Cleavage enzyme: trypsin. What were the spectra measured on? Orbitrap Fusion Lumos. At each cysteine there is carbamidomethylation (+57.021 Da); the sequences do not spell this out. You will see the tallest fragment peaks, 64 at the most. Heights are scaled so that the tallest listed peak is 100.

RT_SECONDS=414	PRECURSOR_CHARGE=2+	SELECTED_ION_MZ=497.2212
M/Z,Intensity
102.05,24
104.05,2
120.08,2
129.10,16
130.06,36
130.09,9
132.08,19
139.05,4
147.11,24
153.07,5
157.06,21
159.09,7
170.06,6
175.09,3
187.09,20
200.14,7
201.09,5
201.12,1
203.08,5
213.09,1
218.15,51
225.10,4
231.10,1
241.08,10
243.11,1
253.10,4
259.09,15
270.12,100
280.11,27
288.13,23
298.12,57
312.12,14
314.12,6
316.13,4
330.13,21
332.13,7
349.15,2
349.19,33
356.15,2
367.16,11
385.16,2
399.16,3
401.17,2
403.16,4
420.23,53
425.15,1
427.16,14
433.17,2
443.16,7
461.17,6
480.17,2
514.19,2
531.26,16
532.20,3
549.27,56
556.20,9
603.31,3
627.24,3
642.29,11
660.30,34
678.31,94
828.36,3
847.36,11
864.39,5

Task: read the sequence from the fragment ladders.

The precursor, m/z 497.2212 with charge state 2+, has neutral mass 992.428 Da.

The y ions, taken from the C-terminus, build up from water plus a proton (19.018):
y1 147.11: +128.09 = K
y2 218.15: +71.04 = A
y3 349.19: +131.04 = M
y4 420.23: +71.04 = A
y5 549.27: +129.04 = E
y6 678.31: +129.04 = E
y7 864.39: +186.08 = W
What remains between the final y ion and the whole peptide (MH+)? 129.05 = E

The spectrum is assigned to EWEEAMAK, calculated mass 992.427 Da.

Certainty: 0.99
Annotation: 102.05 a1; 104.05 Imm-M; 129.10 y1-H2O; 130.09 y1-NH3; 147.11 y1; 159.09 Imm-W; 175.09 AM-CO internal; 200.14 y2-H2O; 201.09 EA internal; 201.12 y2-NH3; 203.08 AM internal; 218.15 y2; 231.10 EE-CO internal; 241.08 EE-H2O internal; 259.09 EE internal; 288.13 a2; 298.12 b2-H2O; 312.12 EEA-H2O internal; 314.12 EAM-H2O internal; 316.13 b2; 330.13 EEA internal; 332.13 EAM internal; 349.19 y3; 403.16 EAMA internal; 420.23 y4; 427.16 b3-H2O; 461.17 EEAM internal; 531.26 y5-H2O; 549.27 y5; 556.20 b4-H2O; 627.24 b5-H2O; 660.30 y6-H2O; 678.31 y6; 847.36 y7-NH3; 864.39 y7